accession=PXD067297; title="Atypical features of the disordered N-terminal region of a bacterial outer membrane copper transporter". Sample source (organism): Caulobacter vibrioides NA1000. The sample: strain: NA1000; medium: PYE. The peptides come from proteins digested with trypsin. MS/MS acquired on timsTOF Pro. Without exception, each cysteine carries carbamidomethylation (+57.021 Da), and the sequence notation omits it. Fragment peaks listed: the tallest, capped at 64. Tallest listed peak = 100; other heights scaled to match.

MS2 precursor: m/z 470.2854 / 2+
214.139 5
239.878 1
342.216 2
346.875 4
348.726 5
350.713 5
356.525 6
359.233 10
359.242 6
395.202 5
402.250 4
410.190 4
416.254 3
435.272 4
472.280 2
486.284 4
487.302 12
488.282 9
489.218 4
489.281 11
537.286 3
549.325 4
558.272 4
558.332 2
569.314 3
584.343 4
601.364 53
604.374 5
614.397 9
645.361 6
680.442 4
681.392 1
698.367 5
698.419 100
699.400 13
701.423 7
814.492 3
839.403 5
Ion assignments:
* 359.242 = y3 +ALR
* 488.282 = y4 +E
* 601.364 = y5 +L
* 698.419 = y6 +P
* 342.216 = y3-NH3
* 584.343 = y5-NH3
* 681.392 = y6-NH3
Candidate peptides:
1. QIPLEALR	99%
PTMs: none
Monoisotopic mass: 938.5549 Da
Mass error: +1.4 ppm
Share of listed intensity explained: 52%
Source protein: DUF2093 domain-containing protein (CCNA_02330, A0A0H3CA61)
Organism: Caulobacter vibrioides